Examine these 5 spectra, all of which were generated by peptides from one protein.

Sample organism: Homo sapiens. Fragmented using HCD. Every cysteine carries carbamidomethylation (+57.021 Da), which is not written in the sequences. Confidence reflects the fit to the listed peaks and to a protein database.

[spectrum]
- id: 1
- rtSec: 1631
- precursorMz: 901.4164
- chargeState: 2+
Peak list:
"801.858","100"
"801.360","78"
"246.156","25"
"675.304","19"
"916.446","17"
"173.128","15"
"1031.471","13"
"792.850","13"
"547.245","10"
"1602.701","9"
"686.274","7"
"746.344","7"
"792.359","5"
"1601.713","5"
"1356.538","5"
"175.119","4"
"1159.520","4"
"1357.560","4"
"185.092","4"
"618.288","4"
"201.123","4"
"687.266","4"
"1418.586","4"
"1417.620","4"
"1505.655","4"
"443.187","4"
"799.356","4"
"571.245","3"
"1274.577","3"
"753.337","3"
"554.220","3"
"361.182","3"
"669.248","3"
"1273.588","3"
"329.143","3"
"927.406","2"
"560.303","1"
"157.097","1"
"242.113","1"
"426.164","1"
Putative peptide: TVPSGSNQDLGAGAGEDAR
Match confidence: 99%
Next best: -
Fragment matches:
y1: 175.119
y2: 246.156
y3: 361.182
y5: 547.245
y6: 618.288
y7: 675.304
y8: 746.344
y10: 916.446
y11: 1031.471
y12: 1159.520
y13: 1273.588
y15: 1417.620
y17: 1601.713
y17^2+: 801.360
b2: 201.123
y17-H2O^2+: 792.359
y17-NH3^2+: 792.850
a2: 173.128
internal PS-CO: 157.097
internal PS: 185.092
internal PSG: 242.113
internal PSGS: 329.143
internal PSGSN: 443.187
internal PSGSNQ: 571.245
y17^2+ isotope: 801.858

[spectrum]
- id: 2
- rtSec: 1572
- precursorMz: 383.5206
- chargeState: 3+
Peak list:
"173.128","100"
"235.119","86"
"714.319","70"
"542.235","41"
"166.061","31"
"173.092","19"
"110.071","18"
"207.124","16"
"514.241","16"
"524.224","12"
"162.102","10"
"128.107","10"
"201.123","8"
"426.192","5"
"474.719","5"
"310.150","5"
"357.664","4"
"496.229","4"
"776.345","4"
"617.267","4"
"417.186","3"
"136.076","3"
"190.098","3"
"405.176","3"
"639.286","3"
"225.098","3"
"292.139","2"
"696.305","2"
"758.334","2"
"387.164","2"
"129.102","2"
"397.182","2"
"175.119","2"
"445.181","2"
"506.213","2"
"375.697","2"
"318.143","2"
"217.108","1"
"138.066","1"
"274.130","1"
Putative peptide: SIPHPGYSHPG
Match confidence: 99%
Next best: -
Fragment matches:
y2: 173.092
y3: 310.150
y4: 397.182
y6: 617.267
y7: 714.319
y7^2+: 357.664
y8^2+: 426.192
y9^2+: 474.719
b2: 201.123
y3-H2O: 292.139
y5-H2O: 542.235
y7-H2O: 696.305
y8-H2O^2+: 417.186
a2: 173.128
internal PH-CO: 207.124
internal SH: 225.098
internal PH: 235.119
internal PGY: 318.143
internal PGYS: 405.176
internal GYSH: 445.181
internal PHPGYS: 639.286
Imm-H: 110.071
Imm-Y: 136.076

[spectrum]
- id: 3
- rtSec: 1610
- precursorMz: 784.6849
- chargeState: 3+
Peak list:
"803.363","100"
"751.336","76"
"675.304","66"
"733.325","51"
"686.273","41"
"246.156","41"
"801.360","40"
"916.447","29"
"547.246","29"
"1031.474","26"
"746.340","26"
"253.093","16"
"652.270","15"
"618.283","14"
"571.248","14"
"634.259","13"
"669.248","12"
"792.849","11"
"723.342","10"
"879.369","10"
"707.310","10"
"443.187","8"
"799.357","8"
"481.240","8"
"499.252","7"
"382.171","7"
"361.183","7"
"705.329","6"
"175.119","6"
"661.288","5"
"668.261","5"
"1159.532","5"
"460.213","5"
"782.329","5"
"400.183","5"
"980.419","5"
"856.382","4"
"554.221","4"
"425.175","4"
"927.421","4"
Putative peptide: DHPSNTVPSGSNQDLGAGAGEDAR
Match confidence: 99%
Next best: -
Fragment matches:
y1: 175.119
y2: 246.156
y3: 361.183
y5: 547.246
y6: 618.283
y7: 675.304
y8: 746.340
y9: 803.363
y10: 916.447
y11: 1031.474
y12: 1159.532
y17^2+: 801.360
b2: 253.093
b6: 652.270
b7: 751.336
b13^2+: 661.288
y17-NH3^2+: 792.849
b6-H2O: 634.259
b7-H2O: 733.325
a7: 723.342
internal PSNT: 400.183
internal PSGSN: 443.187
internal PSNTV: 499.252
internal PSGSNQ: 571.248

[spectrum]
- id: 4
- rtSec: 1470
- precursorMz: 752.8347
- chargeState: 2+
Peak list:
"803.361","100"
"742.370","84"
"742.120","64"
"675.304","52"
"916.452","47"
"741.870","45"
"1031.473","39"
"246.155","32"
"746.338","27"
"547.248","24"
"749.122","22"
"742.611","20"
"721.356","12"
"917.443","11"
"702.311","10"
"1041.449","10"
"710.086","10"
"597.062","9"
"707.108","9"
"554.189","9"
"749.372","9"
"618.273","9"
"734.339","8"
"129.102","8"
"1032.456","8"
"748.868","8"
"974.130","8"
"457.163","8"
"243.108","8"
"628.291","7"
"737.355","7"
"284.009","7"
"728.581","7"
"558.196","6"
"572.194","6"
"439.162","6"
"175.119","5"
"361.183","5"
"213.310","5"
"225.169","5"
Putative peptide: SGSNQDLGAGAGEDAR
Match confidence: 99%
Next best: -
Fragment matches:
y1: 175.119
y2: 246.155
y3: 361.183
y5: 547.248
y6: 618.273
y7: 675.304
y8: 746.338
y9: 803.361
y10: 916.452
y11: 1031.473
b7: 702.311
y13-H2O^2+: 628.291
b5-NH3: 457.163
b6-NH3: 572.194
internal NQ: 243.108

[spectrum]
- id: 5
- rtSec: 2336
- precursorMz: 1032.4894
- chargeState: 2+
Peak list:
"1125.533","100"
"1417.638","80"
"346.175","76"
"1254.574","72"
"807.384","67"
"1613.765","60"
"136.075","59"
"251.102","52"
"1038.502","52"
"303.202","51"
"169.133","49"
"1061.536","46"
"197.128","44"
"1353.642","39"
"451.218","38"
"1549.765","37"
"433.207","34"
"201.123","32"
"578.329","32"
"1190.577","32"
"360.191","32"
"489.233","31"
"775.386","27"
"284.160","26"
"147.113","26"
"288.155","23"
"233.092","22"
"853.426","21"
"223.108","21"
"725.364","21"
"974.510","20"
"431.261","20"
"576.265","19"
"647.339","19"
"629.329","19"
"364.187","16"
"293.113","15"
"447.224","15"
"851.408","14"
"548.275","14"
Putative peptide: YSLSPVYESGQQM(+15.99)FQGVK
Match confidence: 99%
Next best: -
Fragment matches:
y1: 147.113
y3: 303.202
y4: 431.261
y5: 578.329
y6: 725.364
y7: 853.426
y9: 1038.502
y10: 1125.533
y11: 1254.574
y12: 1417.638
y14: 1613.765
y14^2+: 807.384
b2: 251.102
b3: 364.187
b4: 451.218
b5: 548.275
b6: 647.339
y9-CH4SO: 974.510
y10-CH4SO: 1061.536
y11-CH4SO: 1190.577
y12-CH4SO: 1353.642
y14-CH4SO: 1549.765
y14-CH4SO^2+: 775.386
b2-H2O: 233.092
b3-H2O: 346.175
b4-H2O: 433.207
b6-H2O: 629.329
a2: 223.108
internal PV-CO: 169.133
internal PV: 197.128
internal SL: 201.123
internal SPV: 284.160
internal SLS: 288.155
internal YE: 293.113
internal PVY: 360.191
internal SPVY: 447.224
internal PVYE: 489.233
internal PVYES: 576.265
Imm-Y: 136.075

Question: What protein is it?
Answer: Kallikrein-5 (KLK5, Q9Y337).

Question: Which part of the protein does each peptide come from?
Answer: DHPSNTVPSGSNQDLGAGAGEDAR (36-59), TVPSGSNQDLGAGAGEDAR (41-59), SGSNQDLGAGAGEDAR (44-59), YSLSPVYESGQQMFQGVK (121-138), SIPHPGYSHPG (139-149).

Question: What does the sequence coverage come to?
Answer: Out of 293 residues, 53; that is 18%.